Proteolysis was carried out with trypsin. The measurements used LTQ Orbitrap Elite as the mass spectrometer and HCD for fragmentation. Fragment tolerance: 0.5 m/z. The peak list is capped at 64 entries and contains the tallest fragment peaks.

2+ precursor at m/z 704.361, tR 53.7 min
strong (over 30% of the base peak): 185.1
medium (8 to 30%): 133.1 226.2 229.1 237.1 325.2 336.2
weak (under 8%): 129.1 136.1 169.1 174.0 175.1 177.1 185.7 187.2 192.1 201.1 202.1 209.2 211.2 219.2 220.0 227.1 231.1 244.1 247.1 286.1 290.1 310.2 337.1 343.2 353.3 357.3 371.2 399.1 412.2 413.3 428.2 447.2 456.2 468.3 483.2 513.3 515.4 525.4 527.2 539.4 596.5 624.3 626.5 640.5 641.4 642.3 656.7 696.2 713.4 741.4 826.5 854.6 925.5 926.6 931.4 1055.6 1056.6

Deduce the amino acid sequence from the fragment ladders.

The precursor ion (m/z 704.361, charge 2+) has a neutral mass of 1406.707 Da.

Start at 19.018 (water plus a proton) and follow the y series from the C-terminus:
y 237.1: +218.1 = a gap that may be A + F, or A + M(+15.99), or C + D, or M + S (this step gives no order)
y 336.2: +99.1 = V
y 483.2: +147.0 = F
MH+ minus the last y ion: 924.5 = an open gap

b-ion ladder, read starting at the N-terminus, from a single proton (1.007):
b2 229.1: +228.1 = a gap that may be D + L/I, or E + V, or M + P, or N + N (this step gives no order)
b3 286.1: +57.0 = G
b4 399.1: +113.0 = L/I
b 513.3: +114.2 = maybe N, or G + G
b 642.3: +129.0 = E
b 741.4: +99.1 = V
b 925.5: +184.1 = a gap that may be A + L/I, or P + S (this step gives no order)
Going from the last b ion to the whole peptide (MH+ minus water): 464.2 = an open gap

These singly charged ions give only part of the sequence: (228.1 Da)GL(114.2 Da)EV(184.1 Da)FV(218.1 Da). L = Leu or Ile.

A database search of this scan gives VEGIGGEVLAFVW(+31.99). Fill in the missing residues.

Gap 228.1 -> VE (228.111)
Gap 114.2 -> GG (114.043)
Gap 184.1 -> LA (184.121)
Gap 218.1 -> W(+31.99) (218.069)
The whole peptide comes to 1406.708 Da, against 1406.707 measured.

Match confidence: 90%
Labelled peaks: {"237.1": "y1", "336.2": "y2", "483.2": "y3", "229.1": "b2", "286.1": "b3", "399.1": "b4", "513.3": "b6", "642.3": "b7", "741.4": "b8", "925.5": "b10", "219.2": "y1-H2O", "325.2": "y5-H2O(2+)", "211.2": "b2-H2O", "624.3": "b7-H2O", "371.2": "a4", "713.4": "a8", "826.5": "a9"}